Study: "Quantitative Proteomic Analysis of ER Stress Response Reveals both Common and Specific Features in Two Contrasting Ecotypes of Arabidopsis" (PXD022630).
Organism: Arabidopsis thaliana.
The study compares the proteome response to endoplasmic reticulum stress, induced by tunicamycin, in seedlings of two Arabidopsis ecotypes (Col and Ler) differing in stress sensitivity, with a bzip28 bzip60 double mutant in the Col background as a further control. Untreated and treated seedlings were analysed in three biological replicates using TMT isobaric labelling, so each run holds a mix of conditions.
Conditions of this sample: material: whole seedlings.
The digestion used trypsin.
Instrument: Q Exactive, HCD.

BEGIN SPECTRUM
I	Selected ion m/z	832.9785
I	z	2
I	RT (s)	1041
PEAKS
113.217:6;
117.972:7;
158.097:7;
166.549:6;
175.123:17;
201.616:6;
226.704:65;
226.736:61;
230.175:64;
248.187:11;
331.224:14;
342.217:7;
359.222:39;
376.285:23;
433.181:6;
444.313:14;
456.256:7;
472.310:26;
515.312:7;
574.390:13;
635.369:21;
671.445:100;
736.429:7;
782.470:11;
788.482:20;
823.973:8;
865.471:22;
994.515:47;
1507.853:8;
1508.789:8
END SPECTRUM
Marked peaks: 376.285 y1 +K[+229.1629], 574.390 y3 +PT, 671.445 y4 +P, 359.222 b1 +[+229.1629]-E, 472.310 b2 +I, 635.369 b3 +Y, 736.429 b4 +T, 865.471 b5 +E, 994.515 b6 +E, 331.224 a1, 444.313 a2, 823.973 precursor-H2O(2+), 230.175 intact tag
Sequence: [+229.1629]-EIYTEEPPTK[+229.1629]
Assignment confidence: 99%
Mods: a TMT 6/10/11-plex tag on the N-terminus and a TMT 6/10/11-plex tag on K10; Theoretical neutral mass: 1663.9074 Da; Error: +21.0 ppm; Matched intensity: 61%; Backbone bonds with an ion: 8 of 9; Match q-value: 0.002; Neutral mass: 1663.942 Da; Termini: one end was not made by the enzyme; Order not shown by the fragments: P8-T9